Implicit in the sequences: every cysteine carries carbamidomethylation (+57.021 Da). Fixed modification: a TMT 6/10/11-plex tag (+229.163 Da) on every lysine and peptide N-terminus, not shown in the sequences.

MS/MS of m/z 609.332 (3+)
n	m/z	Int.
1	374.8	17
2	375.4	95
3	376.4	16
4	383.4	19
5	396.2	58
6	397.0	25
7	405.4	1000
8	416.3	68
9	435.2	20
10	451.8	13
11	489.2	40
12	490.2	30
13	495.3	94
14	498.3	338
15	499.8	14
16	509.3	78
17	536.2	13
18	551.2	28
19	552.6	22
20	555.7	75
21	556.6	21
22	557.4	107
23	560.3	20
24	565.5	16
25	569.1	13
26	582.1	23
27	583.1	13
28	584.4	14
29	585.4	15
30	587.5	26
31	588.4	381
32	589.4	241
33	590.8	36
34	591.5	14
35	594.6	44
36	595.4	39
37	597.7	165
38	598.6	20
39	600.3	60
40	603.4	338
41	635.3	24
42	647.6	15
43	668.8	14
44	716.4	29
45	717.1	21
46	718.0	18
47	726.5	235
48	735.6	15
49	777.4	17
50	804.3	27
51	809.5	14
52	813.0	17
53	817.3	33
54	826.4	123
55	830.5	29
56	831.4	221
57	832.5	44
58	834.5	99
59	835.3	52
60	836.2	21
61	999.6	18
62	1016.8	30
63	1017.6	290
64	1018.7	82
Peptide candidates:
* KEDADYRDTVR (prob. 0.99)
PTMs: only the fixed ones; Chemical formula: C72[13C]8H130N20[15N]2O26; Theoretical neutral mass: 1824.9736 Da; Share of listed intensity explained: 59%; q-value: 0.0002; Source protein: F-box domain-containing protein (PAPYR_180, A0ABQ8UV29); Precursor neutral mass: 1824.974 Da
Peak annotations: 405.4 y6^2 | 498.3 y8^2 | 603.4 precursor-18^3 | 1017.6 b5 | 726.5 b8^2 | 831.4 b3 | 826.4 b10^2 | 375.4 y3 | 1018.7 b5 isotope | 509.3 b5^2 | 416.3 b3^2 | 832.5 b3 isotope | 590.8 b6^2 | 716.4 b2 | 587.5 b1 | 376.4 y3 isotope

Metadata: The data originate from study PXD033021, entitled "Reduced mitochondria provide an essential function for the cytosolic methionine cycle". The biological source of the sample is Paratrimastix pyriformis. Recorded for this sample: material: cells; tmt channels: differential centrifugation subcellular fractions (LOPIT). The sample was digested using trypsin. Note that the data were acquired on Orbitrap Fusion with CID fragmentation. Fragment masses are of low resolution, good to about 0.5 m/z.